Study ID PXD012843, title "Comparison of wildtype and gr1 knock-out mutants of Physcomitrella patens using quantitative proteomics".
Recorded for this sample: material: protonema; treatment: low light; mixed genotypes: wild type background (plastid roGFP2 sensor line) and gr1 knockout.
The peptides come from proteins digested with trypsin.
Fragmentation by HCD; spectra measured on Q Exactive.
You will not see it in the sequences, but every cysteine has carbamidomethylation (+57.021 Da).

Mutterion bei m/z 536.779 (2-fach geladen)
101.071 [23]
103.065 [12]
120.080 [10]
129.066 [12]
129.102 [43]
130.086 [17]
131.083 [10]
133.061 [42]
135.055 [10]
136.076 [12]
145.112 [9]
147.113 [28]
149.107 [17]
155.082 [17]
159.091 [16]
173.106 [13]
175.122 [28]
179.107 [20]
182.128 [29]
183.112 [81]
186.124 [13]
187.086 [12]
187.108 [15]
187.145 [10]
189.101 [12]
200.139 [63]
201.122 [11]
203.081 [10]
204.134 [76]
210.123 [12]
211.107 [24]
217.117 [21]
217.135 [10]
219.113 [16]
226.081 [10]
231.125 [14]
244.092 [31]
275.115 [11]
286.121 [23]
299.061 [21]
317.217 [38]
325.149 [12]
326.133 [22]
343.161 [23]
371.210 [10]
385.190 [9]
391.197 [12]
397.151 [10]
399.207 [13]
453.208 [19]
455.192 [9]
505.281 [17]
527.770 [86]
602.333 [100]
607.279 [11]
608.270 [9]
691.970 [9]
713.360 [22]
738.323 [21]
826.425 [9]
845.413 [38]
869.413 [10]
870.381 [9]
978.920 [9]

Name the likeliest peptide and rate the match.
1) QVDQPGMIGK: 0.99

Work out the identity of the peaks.
147.113 is y1; 204.134 is y2; 317.217 is y3; 505.281 is y5; 602.333 is y6; 845.413 is y8; 343.161 is b3; 869.413 is b8; 129.102 is y1-H2O; 130.086 is y1-NH3; 186.124 is y2-H2O; 187.108 is y2-NH3; 713.360 is y7-NH3; 210.123 is b2-H2O; 211.107 is b2-NH3; 325.149 is b3-H2O; 326.133 is b3-NH3; 453.208 is b4-H2O; 607.279 is b6-H2O; 608.270 is b6-NH3; 738.323 is b7-H2O; 101.071 is a1; 200.139 is a2; 527.770 is precursor-H2O++; 155.082 is internal-PG; 244.092 is internal-DQ; 286.121 is internal-PGM; 399.207 is internal-PGMI

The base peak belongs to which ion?
The peak at m/z 602.333 comes from y6, that is, the last 6 residues (PGMIGK), charge 1+.

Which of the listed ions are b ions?
b3 and b8.

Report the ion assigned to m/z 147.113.
You are looking at y1 at m/z 147.113, which corresponds to the last residue (K), charge 1+.